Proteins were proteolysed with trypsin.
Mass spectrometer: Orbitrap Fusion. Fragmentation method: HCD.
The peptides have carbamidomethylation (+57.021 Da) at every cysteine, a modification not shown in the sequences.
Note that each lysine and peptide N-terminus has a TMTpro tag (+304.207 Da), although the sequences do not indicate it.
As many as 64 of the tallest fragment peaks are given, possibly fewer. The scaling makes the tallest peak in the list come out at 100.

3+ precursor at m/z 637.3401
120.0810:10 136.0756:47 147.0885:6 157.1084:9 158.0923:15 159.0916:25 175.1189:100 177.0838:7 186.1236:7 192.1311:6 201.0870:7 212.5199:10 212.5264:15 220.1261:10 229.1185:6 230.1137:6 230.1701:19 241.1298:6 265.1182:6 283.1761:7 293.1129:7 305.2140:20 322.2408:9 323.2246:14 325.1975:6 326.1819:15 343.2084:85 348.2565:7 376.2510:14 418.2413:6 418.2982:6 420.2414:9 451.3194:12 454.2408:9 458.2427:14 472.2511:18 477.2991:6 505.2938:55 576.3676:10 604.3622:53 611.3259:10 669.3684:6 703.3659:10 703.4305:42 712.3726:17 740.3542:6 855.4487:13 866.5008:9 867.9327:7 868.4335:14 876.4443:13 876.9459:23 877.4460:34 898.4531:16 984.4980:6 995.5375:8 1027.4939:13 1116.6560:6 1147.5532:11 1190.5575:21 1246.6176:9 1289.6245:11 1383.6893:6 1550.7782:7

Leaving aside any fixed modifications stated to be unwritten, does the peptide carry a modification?
Modifications to report: none.

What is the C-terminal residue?
Arginine (R)

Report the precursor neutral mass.
1908.998 Da, where the mass equals 3 times (m/z − 1.00728).

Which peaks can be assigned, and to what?
175.1189: y1+ +R; 343.2084: y3+ +PA; 472.2511: y4+ +E; 458.2427: y7++ +WTR; 703.3659: y11++; 376.2510: b1+ +A; 505.2938: b2+ +E; 604.3622: b3+ +V; 703.4305: b4+ +V; 866.5008: b5+ +Y; 995.5375: b6+ +E; 157.1084: y1-H2O+; 158.0923: y1-NH3+; 325.1975: y3-H2O+; 326.1819: y3-NH3+; 454.2408: y4-H2O+; 611.3259: y5-NH3+; 712.3726: y6-NH3+; 898.4531: y7-NH3+; 1027.4939: y8-NH3+; 1190.5575: y9-NH3+; 1289.6245: y10-NH3+; 1550.7782: b10-NH3+; 348.2565: a1+; 477.2991: a2+; 576.3676: a3+; 229.1185: internal-EV; 265.1182: internal-YE-CO; 293.1129: internal-YE; 136.0756: Imm-Y; 159.0916: Imm-W; 305.2140: intact tag

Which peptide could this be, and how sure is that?
AEVVYEWTREPAR [0.99]